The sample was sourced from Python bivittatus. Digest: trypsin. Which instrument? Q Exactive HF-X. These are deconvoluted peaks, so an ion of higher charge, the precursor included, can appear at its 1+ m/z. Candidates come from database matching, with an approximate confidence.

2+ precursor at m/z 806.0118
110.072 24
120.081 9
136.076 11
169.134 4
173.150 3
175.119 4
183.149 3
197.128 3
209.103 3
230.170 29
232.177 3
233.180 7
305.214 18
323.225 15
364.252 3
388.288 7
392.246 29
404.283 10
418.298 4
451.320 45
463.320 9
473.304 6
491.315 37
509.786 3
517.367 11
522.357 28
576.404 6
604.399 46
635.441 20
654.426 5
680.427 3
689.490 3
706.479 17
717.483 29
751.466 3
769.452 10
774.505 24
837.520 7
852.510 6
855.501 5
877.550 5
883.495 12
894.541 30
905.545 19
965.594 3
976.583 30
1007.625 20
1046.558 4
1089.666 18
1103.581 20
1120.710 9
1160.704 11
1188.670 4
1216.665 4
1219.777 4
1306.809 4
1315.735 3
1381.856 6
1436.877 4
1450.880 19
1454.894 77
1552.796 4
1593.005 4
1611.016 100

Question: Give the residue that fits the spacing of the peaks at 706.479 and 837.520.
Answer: The gap amounts to 131.041; the matching residue is methionine (M) at residue mass 131.040.

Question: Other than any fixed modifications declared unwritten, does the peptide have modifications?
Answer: Yes, it carries a TMTpro tag on the N-terminus and a TMTpro tag on K10.

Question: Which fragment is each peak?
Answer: 305.214 is intact tag; 364.252 is a1+; 392.246 is b1+; 451.320 is y1+; 463.320 is a2+; 473.304 is b2-H2O+; 491.315 is b2+; 522.357 is y2+; 576.404 is a3+; 604.399 is b3+; 635.441 is y3+; 689.490 is a4+; 706.479 is y4+; 717.483 is b4+; 774.505 is b5+; 837.520 is y5+; 877.550 is a6+; 894.541 is y6+; 905.545 is b6+; 976.583 is b7+; 1007.625 is y7+; 1089.666 is b8+; 1120.710 is y8+; 1160.704 is b9+; 1219.777 is y9+; 1611.016 is precursor+

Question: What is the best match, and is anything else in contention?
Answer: [TMTpro]-SVILGMALAK[TMTpro]
Assignment confidence: very strong, 99%

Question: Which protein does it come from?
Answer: Protoporphyrinogen oxidase (PPOX, A0A9F2PMR2), residues 196 to 205.